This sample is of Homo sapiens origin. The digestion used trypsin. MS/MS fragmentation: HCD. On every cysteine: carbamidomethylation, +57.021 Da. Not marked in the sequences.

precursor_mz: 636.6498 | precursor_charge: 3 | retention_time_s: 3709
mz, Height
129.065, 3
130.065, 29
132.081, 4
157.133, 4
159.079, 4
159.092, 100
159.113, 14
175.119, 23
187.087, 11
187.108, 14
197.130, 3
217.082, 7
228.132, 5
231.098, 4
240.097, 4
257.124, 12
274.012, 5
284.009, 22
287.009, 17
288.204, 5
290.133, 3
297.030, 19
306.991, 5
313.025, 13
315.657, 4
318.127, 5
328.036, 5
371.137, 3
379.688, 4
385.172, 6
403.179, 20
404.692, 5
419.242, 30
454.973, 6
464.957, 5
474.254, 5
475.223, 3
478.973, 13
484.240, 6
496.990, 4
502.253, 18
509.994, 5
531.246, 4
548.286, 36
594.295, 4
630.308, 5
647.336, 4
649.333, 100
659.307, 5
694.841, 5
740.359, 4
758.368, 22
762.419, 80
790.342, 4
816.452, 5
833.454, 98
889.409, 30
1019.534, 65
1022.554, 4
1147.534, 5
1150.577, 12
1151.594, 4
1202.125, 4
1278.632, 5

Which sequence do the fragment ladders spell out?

The precursor appears at m/z 636.6498 with charge 3+; its neutral mass is 1906.928 Da.

y ladder, read from the C-terminal end, beginning with water plus a proton (19.018):
y1 175.119: +156.101 = R
y2 288.204: +113.085 = L/I
y3 419.242: +131.038 = M
y4 548.286: +129.044 = E
y5 649.333: +101.047 = T
y6 762.419: +113.086 = L/I
y7 833.454: +71.035 = A
y8 1019.534: +186.080 = W
y9 1150.577: +131.043 = M
y10 1278.632: +128.055 = Q
What is left from the last y ion to MH+: 629.30 = a gap of unknown composition

From a start of one proton (1.007), the b ions read from the N-terminal end:
b2 187.108: +186.101 = a mass that would fit S + V
b4 403.179: +216.071 = a mass that would fit D + T, or E + S
b5 502.253: +99.074 = V
b6 630.308: +128.055 = Q
b7 758.368: +128.060 = Q
b8 889.409: +131.041 = M

These steps get as far as <186.101><216.071>VQQMWALTEMLR, leaving the gaps open. Read L as L or I.

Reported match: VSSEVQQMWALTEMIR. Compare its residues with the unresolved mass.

VS weighs 186.100, for the gap of 186.101.
SE weighs 216.075, for the gap of 216.071.
Whole peptide: calculated 1906.928 Da, measured 1906.928.

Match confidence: confident, 99%
Labelled peaks: {"y(1)": 175.119, "y(2)": 288.204, "y(3)": 419.242, "y(4)": 548.286, "y(5)": 649.333, "y(6)": 762.419, "y(7)": 833.454, "y(8)": 1019.534, "y(9)": 1150.577, "y(10)": 1278.632, "b(2)": 187.108, "b(4)": 403.179, "b(5)": 502.253, "b(6)": 630.308, "b(7)": 758.368, "b(8)": 889.409, "y(11)-H2O++": 694.841, "b(4)-H2O": 385.172, "b(5)-H2O": 484.240, "b(7)-H2O": 740.359, "a(2)": 159.113, "a(5)": 474.254, "internal SE": 217.082, "internal VQ": 228.132, "internal TE": 231.098, "internal QQ": 257.124, "internal MW-CO": 290.133, "internal MW": 318.127, "internal LTEM": 475.223, "immonium W": 159.092}